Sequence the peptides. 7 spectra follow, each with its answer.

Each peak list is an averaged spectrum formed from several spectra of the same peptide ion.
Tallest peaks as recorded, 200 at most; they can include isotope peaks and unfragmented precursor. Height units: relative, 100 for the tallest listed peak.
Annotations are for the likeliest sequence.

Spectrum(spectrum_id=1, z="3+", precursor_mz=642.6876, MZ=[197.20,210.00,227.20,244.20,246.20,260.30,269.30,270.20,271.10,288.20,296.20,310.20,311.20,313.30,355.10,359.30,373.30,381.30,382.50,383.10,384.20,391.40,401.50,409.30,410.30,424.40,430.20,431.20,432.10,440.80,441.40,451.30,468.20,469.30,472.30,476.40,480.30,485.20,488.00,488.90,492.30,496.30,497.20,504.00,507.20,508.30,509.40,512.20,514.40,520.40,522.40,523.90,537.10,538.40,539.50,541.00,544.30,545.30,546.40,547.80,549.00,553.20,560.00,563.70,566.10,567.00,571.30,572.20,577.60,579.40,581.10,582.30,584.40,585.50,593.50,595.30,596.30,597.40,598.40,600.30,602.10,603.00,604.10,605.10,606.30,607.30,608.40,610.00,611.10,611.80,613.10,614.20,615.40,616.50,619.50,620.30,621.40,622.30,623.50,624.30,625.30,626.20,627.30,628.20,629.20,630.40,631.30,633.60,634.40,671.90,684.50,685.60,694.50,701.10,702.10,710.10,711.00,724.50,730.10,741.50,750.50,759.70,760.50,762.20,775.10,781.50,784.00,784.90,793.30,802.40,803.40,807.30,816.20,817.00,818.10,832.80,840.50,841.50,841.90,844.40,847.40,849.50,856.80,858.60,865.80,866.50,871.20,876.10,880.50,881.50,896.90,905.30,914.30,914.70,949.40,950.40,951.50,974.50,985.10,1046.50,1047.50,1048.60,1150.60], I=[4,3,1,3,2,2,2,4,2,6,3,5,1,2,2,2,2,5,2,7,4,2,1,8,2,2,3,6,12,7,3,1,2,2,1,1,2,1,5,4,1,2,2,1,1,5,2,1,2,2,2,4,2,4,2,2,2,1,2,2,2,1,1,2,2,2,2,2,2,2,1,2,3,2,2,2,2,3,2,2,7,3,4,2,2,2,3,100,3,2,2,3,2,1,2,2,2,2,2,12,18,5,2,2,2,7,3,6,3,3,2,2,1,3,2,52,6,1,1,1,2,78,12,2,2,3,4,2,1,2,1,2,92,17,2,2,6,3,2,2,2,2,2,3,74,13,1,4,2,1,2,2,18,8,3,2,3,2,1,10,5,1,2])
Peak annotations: 288.20 [y2 +LR], 802.40 [y6], 949.40 [y7 +F], 1046.50 [y8 +P], 710.10 [y11²⁺ +ESR], 759.70 [y12²⁺ +V], 816.20 [y13²⁺ +L], 865.80 [y14²⁺ +V], 914.30 [y15²⁺ +P], 610.00 [y15³⁺], 197.20 [b2 +VP], 296.20 [b3 +V], 409.30 [b4 +L], 508.30 [b5 +V], 880.50 [b8 +ESR], 432.10 [b8-H2O²⁺], 410.30 [b4+i], 509.40 [b5+i], 803.40 [y6+i], 881.50 [b8+i], 950.40 [y7+i], 1047.50 [y8+i]
Possible peptides: {"VPVLVESRPFYTSYLR": "high"}
Modifications: none
Chemical formula: C91H140N22O24
Calculated mass: 1925.0411 Da
Bonds covered: 9 of 15
Order not fixed by the main ion series: E6-R8, Y11-Y14, L15-R16

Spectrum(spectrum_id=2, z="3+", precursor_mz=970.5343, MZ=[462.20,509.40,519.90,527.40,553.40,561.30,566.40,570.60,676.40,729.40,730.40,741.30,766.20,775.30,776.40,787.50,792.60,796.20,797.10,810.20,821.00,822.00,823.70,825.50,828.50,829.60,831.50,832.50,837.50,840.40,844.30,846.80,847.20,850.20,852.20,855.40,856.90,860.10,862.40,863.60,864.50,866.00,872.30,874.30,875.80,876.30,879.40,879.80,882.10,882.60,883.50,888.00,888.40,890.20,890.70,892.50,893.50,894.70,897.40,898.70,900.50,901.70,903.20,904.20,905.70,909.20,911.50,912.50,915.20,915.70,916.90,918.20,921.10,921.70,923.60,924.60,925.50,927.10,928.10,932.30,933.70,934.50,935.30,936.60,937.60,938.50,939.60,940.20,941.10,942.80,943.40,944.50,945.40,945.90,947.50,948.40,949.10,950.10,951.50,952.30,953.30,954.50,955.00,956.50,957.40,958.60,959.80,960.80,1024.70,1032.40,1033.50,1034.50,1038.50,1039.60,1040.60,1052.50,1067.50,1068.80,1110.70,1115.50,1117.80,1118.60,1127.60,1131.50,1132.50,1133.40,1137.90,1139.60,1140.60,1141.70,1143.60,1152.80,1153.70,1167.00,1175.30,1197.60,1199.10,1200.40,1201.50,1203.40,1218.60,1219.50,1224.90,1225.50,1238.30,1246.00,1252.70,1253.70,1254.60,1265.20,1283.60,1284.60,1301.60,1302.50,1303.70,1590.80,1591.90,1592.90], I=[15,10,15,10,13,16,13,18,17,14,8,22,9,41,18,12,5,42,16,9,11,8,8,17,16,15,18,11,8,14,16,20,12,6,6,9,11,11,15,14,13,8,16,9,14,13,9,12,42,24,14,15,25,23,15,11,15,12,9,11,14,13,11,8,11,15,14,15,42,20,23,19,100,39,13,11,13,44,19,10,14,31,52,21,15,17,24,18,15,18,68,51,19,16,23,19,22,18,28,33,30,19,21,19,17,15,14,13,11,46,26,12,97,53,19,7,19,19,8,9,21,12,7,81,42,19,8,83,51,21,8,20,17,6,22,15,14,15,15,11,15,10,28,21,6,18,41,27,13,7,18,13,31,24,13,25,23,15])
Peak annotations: 729.40 [y6], 828.50 [y7 +V], 1038.50 [y9 +PI], 1139.60 [y10 +T], 1252.70 [y11 +I], 1590.80 [y15], 796.20 [y15²⁺], 939.60 [y18²⁺ +VST], 1024.70 [y20²⁺ +VA], 1117.80 [y22²⁺ +VS], 1175.30 [y23²⁺ +D], 1224.90 [y24²⁺ +V], 462.20 [b4], 561.30 [b5 +V], 775.30 [b7 +DV], 862.40 [b8 +S], 1032.40 [b10 +VA], 1131.50 [b11 +V], 566.40 [b11²⁺], 1218.60 [b12 +S], 936.60 [b19²⁺], 1265.20 [y25-H2O²⁺], 844.30 [b8-H2O], 943.40 [b9-H2O], 1301.60 [b13-H2O], 730.40 [y6+i], 776.40 [b7+i], 944.50 [b9-H2O+i], 1033.50 [b10+i], 1039.60 [y9+i], 1132.50 [b11+i], 1140.60 [y10+i], 1219.50 [b12+i], 1253.70 [y11+i], 1302.50 [b13-H2O+i], 1591.90 [y15+i]
Possible peptides: {"Q(-17.03)NHVVDVSVAVSTPAGLITPIVFNAHIK": "high"}
Modifications: cyclisation to pyroglutamate on Q1
Chemical formula: C133H213N35O38
Calculated mass: 2908.5811 Da
Bonds covered: 14 of 27
Order not fixed by the main ion series: Q1-V4, V9-A10, P14-L17, P20-I21, F23-K28

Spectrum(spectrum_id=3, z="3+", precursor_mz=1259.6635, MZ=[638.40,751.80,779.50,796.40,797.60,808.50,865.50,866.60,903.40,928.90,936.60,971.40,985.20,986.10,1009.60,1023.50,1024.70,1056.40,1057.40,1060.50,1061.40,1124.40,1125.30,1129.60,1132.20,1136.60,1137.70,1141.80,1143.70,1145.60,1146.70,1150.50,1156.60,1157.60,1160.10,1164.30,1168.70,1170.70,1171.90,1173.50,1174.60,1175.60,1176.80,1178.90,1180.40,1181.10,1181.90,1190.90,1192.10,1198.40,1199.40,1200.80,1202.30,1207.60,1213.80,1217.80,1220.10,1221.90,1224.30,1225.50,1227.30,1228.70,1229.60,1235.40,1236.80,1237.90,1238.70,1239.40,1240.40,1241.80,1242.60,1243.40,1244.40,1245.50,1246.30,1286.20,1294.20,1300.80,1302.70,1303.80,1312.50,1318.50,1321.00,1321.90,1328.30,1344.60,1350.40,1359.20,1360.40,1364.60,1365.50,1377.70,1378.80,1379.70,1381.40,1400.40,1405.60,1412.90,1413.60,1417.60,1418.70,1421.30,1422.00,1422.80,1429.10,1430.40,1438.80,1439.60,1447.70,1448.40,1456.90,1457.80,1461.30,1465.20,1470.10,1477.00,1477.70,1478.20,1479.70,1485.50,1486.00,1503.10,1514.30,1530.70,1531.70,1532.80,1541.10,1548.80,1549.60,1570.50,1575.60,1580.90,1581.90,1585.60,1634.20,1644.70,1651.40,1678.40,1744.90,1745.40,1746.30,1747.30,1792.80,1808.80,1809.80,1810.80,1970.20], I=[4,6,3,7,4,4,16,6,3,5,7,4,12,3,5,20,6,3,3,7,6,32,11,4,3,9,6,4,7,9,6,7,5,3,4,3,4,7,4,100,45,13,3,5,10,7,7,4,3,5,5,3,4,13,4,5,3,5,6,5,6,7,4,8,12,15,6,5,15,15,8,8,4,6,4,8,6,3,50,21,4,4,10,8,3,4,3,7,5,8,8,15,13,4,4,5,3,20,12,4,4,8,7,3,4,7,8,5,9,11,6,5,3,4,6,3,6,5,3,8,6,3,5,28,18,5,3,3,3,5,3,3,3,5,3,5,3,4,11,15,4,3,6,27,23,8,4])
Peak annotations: 865.50 [y9], 1136.60 [y12 +LSA], 1235.40 [y13 +V], 1364.60 [y14 +E], 1477.70 [y15 +L], 1548.80 [y16 +A], 1808.80 [y18 +PY], 1124.40 [y22²⁺], 1180.40 [y23²⁺ +L], 1302.70 [y25²⁺ +PF], 1060.50 [b10], 1173.50 [b11 +I], 1417.60 [b13 +PF], 1530.70 [b14 +L], 985.20 [b18²⁺], 1150.50 [b21²⁺ +PYA], 1207.60 [b22²⁺ +L], 1321.00 [b24²⁺ +EV], 1377.70 [b25²⁺ +L], 1421.30 [b26²⁺ +S], 1745.40 [b33²⁺], 1447.70 [b27-H2O²⁺], 1145.60 [a11], 1023.50 [y11 or y29³⁺], 866.60 [y9+i], 1061.40 [b10+i], 1137.70 [y12+i], 1174.60 [b11+i], 1365.50 [y14+i], 1418.70 [b13+i], 1809.80 [y18+i]
Possible peptides: {"Q(-17.03)RLEAAGHTLIPFLPNNIPYALEVLSAGGLFSDGGR": "fairly high"}
Modifications: cyclisation to pyroglutamate on Q1
Chemical formula: C172H266N46O50
Calculated mass: 3775.9686 Da
Bonds covered: 14 of 35
Order not fixed by the main ion series: Q1-L10, P12-F13, P15-I18, P19-Y20, G28-D33, G34-R36

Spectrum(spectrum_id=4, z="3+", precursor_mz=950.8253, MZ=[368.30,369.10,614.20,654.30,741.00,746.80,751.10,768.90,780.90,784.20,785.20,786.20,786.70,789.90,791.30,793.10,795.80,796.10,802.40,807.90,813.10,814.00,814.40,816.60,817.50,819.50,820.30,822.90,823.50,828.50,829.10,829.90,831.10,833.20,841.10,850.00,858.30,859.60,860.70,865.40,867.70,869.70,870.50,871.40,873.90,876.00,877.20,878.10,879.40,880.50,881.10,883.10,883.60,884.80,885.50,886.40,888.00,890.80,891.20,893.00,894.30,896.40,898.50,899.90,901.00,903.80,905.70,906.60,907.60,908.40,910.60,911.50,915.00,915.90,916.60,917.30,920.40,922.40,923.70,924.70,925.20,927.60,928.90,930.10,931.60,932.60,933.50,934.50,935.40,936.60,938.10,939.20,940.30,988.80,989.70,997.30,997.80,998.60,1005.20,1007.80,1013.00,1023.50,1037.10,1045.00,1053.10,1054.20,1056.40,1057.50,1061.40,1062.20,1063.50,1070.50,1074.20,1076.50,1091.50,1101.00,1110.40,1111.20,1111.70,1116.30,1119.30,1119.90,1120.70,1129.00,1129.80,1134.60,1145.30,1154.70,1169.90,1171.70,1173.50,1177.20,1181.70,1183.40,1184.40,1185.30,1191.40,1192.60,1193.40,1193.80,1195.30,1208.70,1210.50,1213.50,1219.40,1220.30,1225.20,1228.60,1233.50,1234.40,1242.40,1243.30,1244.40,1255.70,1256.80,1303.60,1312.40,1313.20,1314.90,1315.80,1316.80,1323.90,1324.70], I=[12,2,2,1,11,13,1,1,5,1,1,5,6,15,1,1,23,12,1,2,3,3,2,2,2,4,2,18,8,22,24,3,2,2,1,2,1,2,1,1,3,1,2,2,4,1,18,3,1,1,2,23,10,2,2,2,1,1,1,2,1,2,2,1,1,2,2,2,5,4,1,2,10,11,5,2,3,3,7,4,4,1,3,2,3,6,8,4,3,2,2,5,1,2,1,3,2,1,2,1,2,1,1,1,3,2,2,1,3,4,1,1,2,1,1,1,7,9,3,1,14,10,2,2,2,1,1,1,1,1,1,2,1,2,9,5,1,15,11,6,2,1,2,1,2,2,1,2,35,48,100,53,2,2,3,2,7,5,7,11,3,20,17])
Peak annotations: 368.30 [y2 +YW], 819.50 [y13²⁺], 1312.40 [y22²⁺], 923.70 [b17²⁺], 997.30 [b18²⁺ +F], 1192.60 [b21²⁺ +EDF], 795.80 [b21³⁺], 1242.40 [b22²⁺ +V], 828.50 [b22³⁺], 1323.90 [b23²⁺ +Y], 883.10 [b23³⁺], 746.80 [y18³⁺ or b20³⁺], 915.00 [b17-NH3²⁺ or b17-H2O²⁺], 1119.30 [y18²⁺ or b20²⁺], 369.10 [y2+i]
Possible peptides: {"QVIASDLVLHHPHALTLFEDFVYW": "high"}
Modifications: none
Chemical formula: C137H196N32O35
Calculated mass: 2849.4541 Da
Bonds covered: 7 of 23
Order not fixed by the main ion series: Q1-V2, I3-H11, P12-L17, E19-F21

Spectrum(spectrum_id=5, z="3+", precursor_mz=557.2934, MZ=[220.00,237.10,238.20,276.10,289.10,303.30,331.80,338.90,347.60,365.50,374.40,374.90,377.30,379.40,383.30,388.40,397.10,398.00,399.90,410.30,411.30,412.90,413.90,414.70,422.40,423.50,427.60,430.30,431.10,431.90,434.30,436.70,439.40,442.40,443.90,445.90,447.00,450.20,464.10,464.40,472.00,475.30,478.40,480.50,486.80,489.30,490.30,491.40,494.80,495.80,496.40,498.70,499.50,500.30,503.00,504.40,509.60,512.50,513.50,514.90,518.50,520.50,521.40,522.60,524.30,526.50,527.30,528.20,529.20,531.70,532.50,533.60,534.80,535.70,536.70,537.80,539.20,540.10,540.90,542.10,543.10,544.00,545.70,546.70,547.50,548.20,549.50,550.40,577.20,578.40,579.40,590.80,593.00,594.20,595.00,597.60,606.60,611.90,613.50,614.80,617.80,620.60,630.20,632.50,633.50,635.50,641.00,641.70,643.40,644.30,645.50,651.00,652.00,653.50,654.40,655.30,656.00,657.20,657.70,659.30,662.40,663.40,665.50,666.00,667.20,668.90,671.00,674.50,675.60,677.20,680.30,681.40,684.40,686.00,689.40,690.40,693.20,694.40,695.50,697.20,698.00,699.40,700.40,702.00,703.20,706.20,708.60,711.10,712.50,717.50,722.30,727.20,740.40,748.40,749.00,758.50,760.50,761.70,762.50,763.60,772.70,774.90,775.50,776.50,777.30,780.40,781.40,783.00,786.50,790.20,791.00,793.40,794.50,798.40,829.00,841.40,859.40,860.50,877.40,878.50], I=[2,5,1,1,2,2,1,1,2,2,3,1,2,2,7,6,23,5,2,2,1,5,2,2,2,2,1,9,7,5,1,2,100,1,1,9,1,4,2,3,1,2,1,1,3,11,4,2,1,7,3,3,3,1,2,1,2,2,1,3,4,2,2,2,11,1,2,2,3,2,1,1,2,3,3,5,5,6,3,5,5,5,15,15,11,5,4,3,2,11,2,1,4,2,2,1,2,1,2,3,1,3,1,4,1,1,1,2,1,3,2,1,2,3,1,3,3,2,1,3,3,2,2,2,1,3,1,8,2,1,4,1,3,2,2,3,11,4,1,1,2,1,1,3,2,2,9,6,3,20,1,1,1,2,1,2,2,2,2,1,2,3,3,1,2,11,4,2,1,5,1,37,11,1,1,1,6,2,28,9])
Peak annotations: 578.40 [y4], 693.20 [y5 +D], 780.40 [y6 +S], 877.40 [y7 +P], 439.40 [y7²⁺], 717.50 [y12²⁺], 524.30 [y13³⁺ +H], 237.10 [b2 +VH], 680.30 [b6], 793.40 [b7 +L], 397.10 [b7²⁺], 445.90 [b8²⁺ +P], 489.30 [b9²⁺ +S], 430.30 [y7-H2O²⁺], 579.40 [y4+i], 681.40 [b6+i], 781.40 [y6+i], 794.50 [b7+i], 878.50 [y7+i]
Possible peptides: {"VHKVSELPSDFQQR": "high"}
Modifications: none
Chemical formula: C73H116N22O23
Calculated mass: 1668.8584 Da
Bonds covered: 7 of 13
Order not fixed by the main ion series: K3-E6, F11-R14

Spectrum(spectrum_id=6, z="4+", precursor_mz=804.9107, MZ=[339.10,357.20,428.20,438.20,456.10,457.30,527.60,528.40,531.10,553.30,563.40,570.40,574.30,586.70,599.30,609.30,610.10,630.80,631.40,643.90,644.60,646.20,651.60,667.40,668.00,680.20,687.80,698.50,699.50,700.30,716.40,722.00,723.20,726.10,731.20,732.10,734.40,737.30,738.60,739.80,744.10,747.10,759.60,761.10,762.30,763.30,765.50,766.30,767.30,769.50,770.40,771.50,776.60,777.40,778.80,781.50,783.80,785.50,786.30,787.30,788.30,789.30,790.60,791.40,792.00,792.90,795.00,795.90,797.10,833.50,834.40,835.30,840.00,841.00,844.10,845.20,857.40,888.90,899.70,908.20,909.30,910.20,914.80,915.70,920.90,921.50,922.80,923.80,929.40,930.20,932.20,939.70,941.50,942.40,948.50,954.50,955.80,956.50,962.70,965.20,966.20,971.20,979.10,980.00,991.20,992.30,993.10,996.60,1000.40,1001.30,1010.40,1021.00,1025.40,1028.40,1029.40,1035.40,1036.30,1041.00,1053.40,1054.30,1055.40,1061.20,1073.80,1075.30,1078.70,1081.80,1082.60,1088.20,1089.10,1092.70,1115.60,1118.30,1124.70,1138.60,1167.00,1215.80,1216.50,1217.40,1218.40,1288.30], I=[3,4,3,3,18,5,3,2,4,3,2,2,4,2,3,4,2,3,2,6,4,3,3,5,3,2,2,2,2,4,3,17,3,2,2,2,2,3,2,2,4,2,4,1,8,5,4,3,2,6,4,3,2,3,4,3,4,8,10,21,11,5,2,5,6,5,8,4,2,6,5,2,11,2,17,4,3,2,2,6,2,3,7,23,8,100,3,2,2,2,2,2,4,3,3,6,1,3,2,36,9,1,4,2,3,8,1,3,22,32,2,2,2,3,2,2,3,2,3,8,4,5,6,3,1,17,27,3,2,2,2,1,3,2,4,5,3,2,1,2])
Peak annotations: 646.20 [y6], 844.10 [y15²⁺], 965.20 [y17²⁺ +NQ], 1000.40 [y18²⁺ +A], 1081.80 [y19²⁺ +Y], 722.00 [y19³⁺], 840.00 [y23³⁺], 921.50 [y25³⁺ +PF], 456.10 [b5], 553.30 [b6 +P], 700.30 [b7 +F], 787.30 [b8 +S], 941.50 [b10 +PG], 1054.30 [b11 +L], 457.30 [b5+i], 788.30 [b8+i], 942.40 [b10+i], 1055.40 [b11+i]
Possible peptides: {"VGAEVPFSPGLYANQAEILLSNHYPSSEVK": "high"}
Modifications: none
Chemical formula: C146H222N36O46
Calculated mass: 3215.6139 Da
Bonds covered: 10 of 29
Order not fixed by the main ion series: V1-V5, P9-G10, N14-Q15, A16-Y24, P25-K30

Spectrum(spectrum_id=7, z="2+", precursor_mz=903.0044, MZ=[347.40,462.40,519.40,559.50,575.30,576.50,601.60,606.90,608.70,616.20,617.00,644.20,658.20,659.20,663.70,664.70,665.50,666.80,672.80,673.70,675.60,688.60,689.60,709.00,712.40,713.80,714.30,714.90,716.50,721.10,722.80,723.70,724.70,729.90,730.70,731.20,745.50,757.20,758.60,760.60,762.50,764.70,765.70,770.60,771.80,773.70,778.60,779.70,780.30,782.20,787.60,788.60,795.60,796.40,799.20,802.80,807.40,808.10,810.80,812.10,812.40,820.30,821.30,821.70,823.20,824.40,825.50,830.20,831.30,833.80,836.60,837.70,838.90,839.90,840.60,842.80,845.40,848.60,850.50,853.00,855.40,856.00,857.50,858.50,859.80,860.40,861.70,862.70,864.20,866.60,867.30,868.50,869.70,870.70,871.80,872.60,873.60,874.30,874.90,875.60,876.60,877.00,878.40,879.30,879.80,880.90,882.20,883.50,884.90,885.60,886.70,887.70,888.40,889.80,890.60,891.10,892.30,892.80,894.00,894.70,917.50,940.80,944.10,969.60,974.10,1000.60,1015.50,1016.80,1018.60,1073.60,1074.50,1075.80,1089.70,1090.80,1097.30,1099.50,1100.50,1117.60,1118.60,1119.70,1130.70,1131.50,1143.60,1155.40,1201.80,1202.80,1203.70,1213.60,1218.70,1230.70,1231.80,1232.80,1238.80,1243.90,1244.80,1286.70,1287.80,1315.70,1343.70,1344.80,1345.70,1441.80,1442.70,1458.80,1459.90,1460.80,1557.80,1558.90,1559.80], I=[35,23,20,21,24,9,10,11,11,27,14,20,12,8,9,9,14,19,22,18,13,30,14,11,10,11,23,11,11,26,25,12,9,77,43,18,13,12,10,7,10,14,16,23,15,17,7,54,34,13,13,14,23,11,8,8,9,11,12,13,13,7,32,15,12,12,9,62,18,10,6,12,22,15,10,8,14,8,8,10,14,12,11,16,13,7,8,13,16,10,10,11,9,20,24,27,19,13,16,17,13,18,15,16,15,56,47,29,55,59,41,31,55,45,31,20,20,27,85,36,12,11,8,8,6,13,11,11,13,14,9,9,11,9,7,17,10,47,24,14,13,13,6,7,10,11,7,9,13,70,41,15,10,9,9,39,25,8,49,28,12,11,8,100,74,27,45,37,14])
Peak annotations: 347.40 [y3 +VTK], 575.30 [y5 +LD], 688.60 [y6 +I], 787.60 [y7 +V], 888.40 [y8 +T], 1130.70 [y10 +LE], 1286.70 [y11 +R], 795.60 [y14²⁺ +TSD], 917.50 [b8], 1018.60 [b9 +T], 1117.60 [b10 +V], 1230.70 [b11 +I], 1343.70 [b12 +L], 1458.80 [b13 +D], 729.90 [b13²⁺], 1557.80 [b14 +V], 1213.60 [b11-NH3], 760.60 [a7], 894.00 [prec-H2O²⁺], 689.60 [y6+i], 1118.60 [b10+i], 1231.80 [b11+i], 1287.80 [y11+i], 1344.80 [b12+i], 1459.90 [b13+i], 1558.90 [b14+i]
Possible peptides: {"SKTSDRLETVILDVTK": "high"}
Modifications: none
Chemical formula: C77H137N21O28
Calculated mass: 1803.9942 Da
Bonds covered: 10 of 15
Order not fixed by the main ion series: S1-K2, T3-D5, L7-E8, T15-K16

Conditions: Species: Rattus norvegicus. Acquired with CID fragmentation. The fragment scans are low resolution (about ±0.5 m/z).